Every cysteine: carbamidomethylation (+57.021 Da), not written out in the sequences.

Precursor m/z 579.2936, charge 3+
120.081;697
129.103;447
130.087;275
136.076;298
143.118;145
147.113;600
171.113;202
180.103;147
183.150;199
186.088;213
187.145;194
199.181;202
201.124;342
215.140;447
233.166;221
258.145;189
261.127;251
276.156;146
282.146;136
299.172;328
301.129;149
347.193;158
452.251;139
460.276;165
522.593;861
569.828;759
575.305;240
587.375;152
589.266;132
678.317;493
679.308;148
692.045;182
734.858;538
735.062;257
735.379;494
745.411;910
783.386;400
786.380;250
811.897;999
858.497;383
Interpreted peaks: 147.113 y1 +K; 276.156 y2 +E; 678.317 y10++; 734.858 y11++ +L; 783.386 y12++ +P; 522.593 y12+++; 811.897 y13++ +G; 171.113 b2 +LG; 129.103 y1-H2O; 130.087 y1-NH3; 258.145 y2-H2O; 786.380 b13-H2O++; 143.118 a2; 120.081 imm F
Proposed peptide: LGPLTRDFW(diox)DNLEK (speculative)

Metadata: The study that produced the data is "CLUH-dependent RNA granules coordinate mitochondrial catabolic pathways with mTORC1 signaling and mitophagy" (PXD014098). The biological material was derived from Mus musculus. Sample conditions: material: primary hepatocytes; genotype: liver-specific Cluh knockout. Digestion protease: trypsin. Fragmentation was carried out by HCD, with Q Exactive as the instrument.